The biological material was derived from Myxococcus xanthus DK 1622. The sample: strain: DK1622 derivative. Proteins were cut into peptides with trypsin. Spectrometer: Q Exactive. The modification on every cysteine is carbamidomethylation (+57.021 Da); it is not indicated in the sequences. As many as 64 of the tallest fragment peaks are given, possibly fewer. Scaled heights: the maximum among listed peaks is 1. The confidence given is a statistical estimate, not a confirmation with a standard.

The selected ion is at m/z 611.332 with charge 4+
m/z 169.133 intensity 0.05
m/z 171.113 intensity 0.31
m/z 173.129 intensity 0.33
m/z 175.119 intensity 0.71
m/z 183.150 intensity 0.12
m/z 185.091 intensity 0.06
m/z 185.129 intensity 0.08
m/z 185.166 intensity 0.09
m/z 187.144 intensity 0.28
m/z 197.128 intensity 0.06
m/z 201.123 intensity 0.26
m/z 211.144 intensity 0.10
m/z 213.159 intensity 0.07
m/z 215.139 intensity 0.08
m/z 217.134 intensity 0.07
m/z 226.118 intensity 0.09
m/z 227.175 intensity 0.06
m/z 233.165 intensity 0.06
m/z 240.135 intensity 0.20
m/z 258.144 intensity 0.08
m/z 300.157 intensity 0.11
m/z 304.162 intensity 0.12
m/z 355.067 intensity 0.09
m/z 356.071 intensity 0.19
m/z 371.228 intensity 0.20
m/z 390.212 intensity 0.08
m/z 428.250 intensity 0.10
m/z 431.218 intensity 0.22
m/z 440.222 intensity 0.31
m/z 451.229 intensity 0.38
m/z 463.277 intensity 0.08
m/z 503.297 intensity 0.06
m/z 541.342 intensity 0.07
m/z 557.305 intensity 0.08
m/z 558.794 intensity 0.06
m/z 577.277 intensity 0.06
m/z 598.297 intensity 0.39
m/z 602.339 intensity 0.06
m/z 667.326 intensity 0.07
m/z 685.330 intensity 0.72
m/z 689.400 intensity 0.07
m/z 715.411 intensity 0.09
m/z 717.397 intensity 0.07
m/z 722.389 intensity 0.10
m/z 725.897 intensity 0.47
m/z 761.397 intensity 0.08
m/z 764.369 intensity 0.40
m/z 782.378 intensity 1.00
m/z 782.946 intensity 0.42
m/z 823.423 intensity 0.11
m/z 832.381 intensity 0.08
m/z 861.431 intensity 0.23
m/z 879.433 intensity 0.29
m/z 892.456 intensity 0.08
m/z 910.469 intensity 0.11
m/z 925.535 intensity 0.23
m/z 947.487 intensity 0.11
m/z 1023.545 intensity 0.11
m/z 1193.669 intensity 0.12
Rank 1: LGEKFFTSLGLKELPPSFFER
Certainty: 99%
Competing matches: none in contention
Calculated mass: 2441.2995 Da
Explained intensity: 75%
Bonds covered: 16 of 20
Species: Myxococcus xanthus
Precursor neutral mass: 2441.299 Da
Order taken from the database: L1-G2, G10-L11, K12-E13
Fragment ions:
- y1+, 175.119
- y2+, 304.162
- y3+, 451.229
- y3++, 226.118
- y4+, 598.297
- y5+, 685.330
- y6+, 782.378
- y7+, 879.433
- y7++, 440.222
- b2+, 171.113
- b3+, 300.157
- b4+, 428.250
- b6+, 722.389
- b7+, 823.423
- b8+, 910.469
- b9+, 1023.545
- b11+, 1193.669
- b13++, 725.897
- y5-H2O+, 667.326
- y6-H2O+, 764.369
- y7-H2O+, 861.431
- y7-H2O++, 431.218
- b5-H2O+, 557.305
- b8-H2O+, 892.456
- b13-NH3++, 717.397
- internal SL-CO, 173.129
- internal LP-CO, 183.150
- internal PS, 185.091
- internal SL, 201.123
- internal LP, 211.144
- internal EK-H2O, 240.135
- internal EK, 258.144
- internal LKE, 371.228
Further peaks fit a co-eluting peptide: ASPTTTILVEESVLGWK (3+), giving y3+ 390.212, y4+ 503.297, y6+ 689.400, y8+ 947.487